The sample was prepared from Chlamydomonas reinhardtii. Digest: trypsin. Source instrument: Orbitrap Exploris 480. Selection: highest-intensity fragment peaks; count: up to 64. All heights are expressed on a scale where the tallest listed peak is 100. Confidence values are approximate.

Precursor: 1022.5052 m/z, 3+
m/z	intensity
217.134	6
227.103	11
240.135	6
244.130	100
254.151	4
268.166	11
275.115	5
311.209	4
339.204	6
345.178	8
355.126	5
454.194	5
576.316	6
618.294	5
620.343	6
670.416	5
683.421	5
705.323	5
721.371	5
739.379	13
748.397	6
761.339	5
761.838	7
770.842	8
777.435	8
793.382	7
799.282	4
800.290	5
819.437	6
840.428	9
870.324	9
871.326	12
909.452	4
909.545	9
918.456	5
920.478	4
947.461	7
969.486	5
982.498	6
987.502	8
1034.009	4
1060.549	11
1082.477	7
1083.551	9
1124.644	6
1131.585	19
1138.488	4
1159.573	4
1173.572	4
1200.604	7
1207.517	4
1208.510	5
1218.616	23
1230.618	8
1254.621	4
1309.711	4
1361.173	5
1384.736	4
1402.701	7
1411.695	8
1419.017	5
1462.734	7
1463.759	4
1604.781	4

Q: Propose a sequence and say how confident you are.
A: GPLANLDEHLASPFTSNAFTYAQKFTPQ
Match confidence: 0.99

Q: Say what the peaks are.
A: 244.130 y2 +PQ | 345.178 y3 +T | 620.343 y5 +KF | 748.397 y6 +Q | 819.437 y7 +A | 982.498 y8 +Y | 1083.551 y9 +T | 1230.618 y10 +F | 268.166 b3 +GPL | 339.204 b4 +A | 947.461 b9 | 1060.549 b10 +L | 1131.585 b11 +A | 1218.616 b12 +S | 1462.734 b14 +PF | 918.456 b18^2+ | 1159.573 b22^2+ | 1361.173 b25^2+ +QKF | 1411.695 b26^2+ +T | 227.103 y2-NH3 | 793.382 b8-NH3 | 1200.604 b12-H2O | 909.452 b18-H2O^2+ | 1402.701 b26-H2O^2+ | 311.209 a4 | 618.294 int. PFTSNA